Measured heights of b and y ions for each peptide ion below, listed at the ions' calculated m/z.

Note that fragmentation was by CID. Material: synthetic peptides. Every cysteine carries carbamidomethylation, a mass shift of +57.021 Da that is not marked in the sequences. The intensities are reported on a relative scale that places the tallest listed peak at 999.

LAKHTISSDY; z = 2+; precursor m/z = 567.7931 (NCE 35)
182.081=40 (y1)
185.128=20 (b2)
297.108=110 (y2)
376.227=20 (b7++)
384.140=30 (y3)
419.743=40 (b8++)
450.282=30 (b4)
471.172=100 (y4)
475.733=70 (y8++)
477.256=999 (b9++)
511.251=170 (y9++)
551.330=90 (b5)
584.256=30 (y5)
664.414=230 (b6)
685.304=40 (y6)
751.446=120 (b7)
822.363=90 (y7)
838.478=50 (b8)
950.458=80 (y8)
953.505=60 (b9)
1021.495=20 (y9)

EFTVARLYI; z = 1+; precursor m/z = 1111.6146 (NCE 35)
378.166=10 (b3)
477.234=10 (b4)
548.271=30 (b5)
564.350=40 (y4)
635.388=50 (y5)
704.373=440 (b6)
734.456=50 (y6)
817.457=170 (b7)
835.504=60 (y7)
980.520=470 (b8)
982.572=999 (y8)

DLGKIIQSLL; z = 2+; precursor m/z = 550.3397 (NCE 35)
229.118=126 (b2)
245.186=114 (y2)
286.140=25 (b3)
332.218=253 (y3)
384.734=51 (b7++)
414.235=266 (b4)
428.250=341 (b8++)
436.284=89 (y8++)
460.277=291 (y4)
484.792=999 (b9++)
492.826=114 (y9++)
527.319=354 (b5)
573.361=63 (y5)
640.403=379 (b6)
686.445=164 (y6)
768.461=468 (b7)
814.540=13 (y7)
855.493=594 (b8)
871.561=190 (y8)
968.578=392 (b9)

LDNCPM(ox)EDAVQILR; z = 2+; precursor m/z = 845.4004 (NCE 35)
288.203=100 (y2)
343.161=30 (b3)
401.287=140 (y3)
503.192=190 (b4)
529.346=380 (y4)
594.308=150 (y10++)
628.414=140 (y5)
674.323=190 (y11++)
699.451=160 (y6)
731.345=230 (y12++)
747.280=30 (b6)
788.858=30 (y13++)
814.478=170 (y7)
876.323=30 (b7)
943.521=100 (y8)
991.350=60 (b8)
1062.387=40 (b9)
1090.556=30 (y9)
1161.455=140 (b10)
1187.609=999 (y10)
1289.514=80 (b11)
1347.640=60 (y11)
1402.598=90 (b12)
1515.682=80 (b13)

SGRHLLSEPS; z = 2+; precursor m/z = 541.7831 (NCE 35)
203.103=470 (y2)
301.162=30 (b3)
332.145=70 (y3)
376.214=50 (b7++)
419.177=40 (y4)
438.221=40 (b4)
440.735=290 (b8++)
469.756=20 (y8++)
489.262=340 (b9++)
498.267=70 (y9++)
532.261=350 (y5)
551.305=100 (b5)
645.345=10 (y6)
664.389=340 (b6)
751.421=120 (b7)
782.404=30 (y7)
880.464=999 (b8)

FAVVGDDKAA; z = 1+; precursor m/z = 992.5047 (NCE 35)
318.181=40 (b3)
404.214=40 (y4)
417.250=30 (b4)
474.271=20 (b5)
519.241=20 (y5)
576.262=110 (y6)
589.298=60 (b6)
675.331=190 (y7)
704.325=170 (b7)
774.399=100 (y8)
832.420=260 (b8)
845.436=10 (y9)
903.457=999 (b9)

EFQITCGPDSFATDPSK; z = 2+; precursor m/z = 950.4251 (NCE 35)
331.198=210 (y3)
405.177=120 (b3)
426.709=20 (y8++)
446.225=120 (y4)
518.261=110 (b4)
547.272=160 (y5)
618.309=180 (y6)
619.309=140 (b5)
641.274=30 (y12++)
691.798=60 (y13++)
748.340=40 (y14++)
765.378=120 (y7)
779.339=180 (b6)
812.370=130 (y15++)
836.361=170 (b7)
852.410=130 (y8)
885.904=70 (y16++)
933.413=100 (b8)
1048.440=50 (b9)
1064.490=400 (y10)
1121.511=919 (y11)
1135.472=70 (b10)
1281.542=649 (y12)
1282.541=330 (b11)
1353.578=100 (b12)
1382.589=999 (y13)
1454.626=90 (b13)
1495.673=220 (y14)
1569.653=310 (b14)
1753.737=40 (b16)

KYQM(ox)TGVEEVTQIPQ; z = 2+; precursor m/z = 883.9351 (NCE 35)
357.213=70 (y3)
420.224=10 (b3)
485.272=30 (y4)
541.745=10 (b9++)
567.260=30 (b4)
586.320=50 (y5)
591.279=20 (b10++)
641.803=40 (b11++)
668.307=30 (b5)
685.388=10 (y6)
705.832=120 (b12++)
725.329=20 (b6)
762.374=480 (b13++)
810.901=400 (b14++)
814.430=30 (y7)
824.397=110 (b7)
943.473=50 (y8)
953.440=60 (b8)
1082.482=60 (b9)
1099.563=20 (y10)
1181.551=160 (b10)
1282.598=70 (b11)
1410.657=150 (b12)
1523.741=999 (b13)
1620.794=40 (b14)

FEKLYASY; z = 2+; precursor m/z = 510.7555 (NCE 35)
182.081=609 (y1)
269.113=669 (y2)
277.118=400 (b2)
340.150=170 (y3)
341.184=30 (b5++)
372.700=10 (y6++)
376.703=10 (b6++)
405.213=120 (b3)
420.219=350 (b7++)
437.221=60 (y7++)
503.214=120 (y4)
518.297=150 (b4)
616.298=90 (y5)
681.361=420 (b5)
744.393=919 (y6)
752.398=779 (b6)
839.430=999 (b7)
873.435=90 (y7)

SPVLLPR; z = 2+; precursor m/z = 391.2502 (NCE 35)
175.119=90 (y1)
185.092=400 (b2)
272.172=240 (y2)
284.160=480 (b3)
299.208=260 (y5++)
347.734=480 (y6++)
385.256=599 (y3)
397.245=190 (b4)
498.340=999 (y4)
510.329=110 (b5)
597.408=519 (y5)

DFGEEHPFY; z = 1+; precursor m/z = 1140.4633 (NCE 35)
426.202=50 (y3)
563.261=40 (y4)
578.209=30 (b5)
692.304=50 (y5)
715.268=999 (b6)
812.321=70 (b7)
821.346=10 (y6)
878.368=80 (y7)
959.389=290 (b8)
1025.436=420 (y8)

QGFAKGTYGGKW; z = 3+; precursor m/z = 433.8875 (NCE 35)
205.097=272 (y1)
224.121=91 (y4++)
305.653=545 (y5++)
384.687=182 (y7++)
390.214=363 (y3)
404.193=182 (b4)
447.235=999 (y4)
448.735=454 (y8++)
484.253=272 (y9++)
548.283=545 (b11++)
557.788=363 (y10++)
586.298=272 (y11++)
610.298=454 (y5)